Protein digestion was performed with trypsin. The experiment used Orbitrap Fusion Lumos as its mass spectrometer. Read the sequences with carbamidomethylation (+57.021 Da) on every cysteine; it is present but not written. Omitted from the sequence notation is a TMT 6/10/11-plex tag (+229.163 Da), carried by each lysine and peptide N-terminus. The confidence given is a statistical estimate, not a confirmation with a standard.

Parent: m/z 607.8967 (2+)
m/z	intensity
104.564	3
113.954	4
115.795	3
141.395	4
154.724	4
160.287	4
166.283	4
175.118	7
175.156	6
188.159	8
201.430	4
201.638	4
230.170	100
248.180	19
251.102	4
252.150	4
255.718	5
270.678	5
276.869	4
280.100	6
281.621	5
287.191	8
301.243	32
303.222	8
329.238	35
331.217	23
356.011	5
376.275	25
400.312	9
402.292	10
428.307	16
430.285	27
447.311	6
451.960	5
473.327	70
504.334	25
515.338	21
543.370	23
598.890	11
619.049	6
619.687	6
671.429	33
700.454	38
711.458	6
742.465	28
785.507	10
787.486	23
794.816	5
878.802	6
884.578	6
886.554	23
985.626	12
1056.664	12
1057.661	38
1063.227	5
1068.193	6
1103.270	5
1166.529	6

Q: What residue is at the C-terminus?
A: Lysine, i.e. K.

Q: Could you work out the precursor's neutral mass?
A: A neutral mass of 1213.779 Da follows from (m/z − 1.00728) × 2.

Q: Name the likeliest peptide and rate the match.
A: TVLQAPK
Certainty: 95%

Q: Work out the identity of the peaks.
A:
230.17: whole tag
473.33: y2
671.43: b4
742.47: b5
430.29: b2
376.28: y1
543.37: b3
331.22: b1
598.89: p-H2O^2
785.51: y5
402.29: a2
303.22: a1
884.58: y6

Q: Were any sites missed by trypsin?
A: There are none.

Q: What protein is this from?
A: Epithelial splicing regulatory protein 2 (Esrp2, Q8K0G8), residues 706 to 712.